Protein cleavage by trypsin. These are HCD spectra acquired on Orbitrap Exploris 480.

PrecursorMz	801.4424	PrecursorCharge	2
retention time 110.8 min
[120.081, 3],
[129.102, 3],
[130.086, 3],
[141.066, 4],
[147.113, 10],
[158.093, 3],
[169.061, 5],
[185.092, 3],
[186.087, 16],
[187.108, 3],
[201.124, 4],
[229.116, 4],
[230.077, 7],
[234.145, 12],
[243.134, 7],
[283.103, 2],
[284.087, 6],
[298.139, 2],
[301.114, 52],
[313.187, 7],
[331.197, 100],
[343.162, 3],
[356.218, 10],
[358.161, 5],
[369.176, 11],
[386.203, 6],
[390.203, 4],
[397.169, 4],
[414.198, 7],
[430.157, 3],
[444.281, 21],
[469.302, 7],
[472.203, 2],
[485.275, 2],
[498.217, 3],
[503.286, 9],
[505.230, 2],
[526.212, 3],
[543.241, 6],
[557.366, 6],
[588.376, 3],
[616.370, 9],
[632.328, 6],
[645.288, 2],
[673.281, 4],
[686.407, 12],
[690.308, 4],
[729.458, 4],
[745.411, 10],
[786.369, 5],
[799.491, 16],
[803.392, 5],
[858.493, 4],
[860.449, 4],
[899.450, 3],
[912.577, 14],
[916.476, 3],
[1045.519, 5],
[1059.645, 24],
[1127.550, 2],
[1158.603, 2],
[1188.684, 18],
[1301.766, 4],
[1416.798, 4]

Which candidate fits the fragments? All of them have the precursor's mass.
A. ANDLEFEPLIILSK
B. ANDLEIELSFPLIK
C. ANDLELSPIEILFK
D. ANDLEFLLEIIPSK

Selected: D, ANDLEFLLEIIPSK.

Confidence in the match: 0.99
Annotation: F immonium at 120.081 | y1-H2O at 129.102 | y1-NH3 at 130.086 | y1 at 147.113 | a2 at 158.093 | b2-NH3 at 169.061 | internal PS at 185.092 | b2 at 186.087 | internal DL-CO at 201.124 | internal DL at 229.116 | internal ND at 230.077 | y2 at 234.145 | internal LE at 243.134 | b3-H2O at 283.103 | b3-NH3 at 284.087 | b3 at 301.114 | y3-H2O at 313.187 | y3 at 331.197 | internal NDL at 343.162 | internal LLE at 356.218 | internal DLE at 358.161 | a4 at 386.203 | internal LEF at 390.203 | b4-NH3 at 397.169 | b4 at 414.198 | y4 at 444.281 | internal LLEI at 469.302 | internal NDLE at 472.203 | internal LEFL at 503.286 | internal DLEF at 505.230 | b5-NH3 at 526.212 | b5 at 543.241 | y5 at 557.366 | b6-NH3 at 673.281 | y6 at 686.407 | b6 at 690.308 | b7-NH3 at 786.369 | y7 at 799.491 | b7 at 803.392 | b8-NH3 at 899.450 | y8 at 912.577 | b8 at 916.476 | b9 at 1045.519 | y9 at 1059.645 | b10 at 1158.603 | y10 at 1188.684 | y11 at 1301.766 | y12 at 1416.798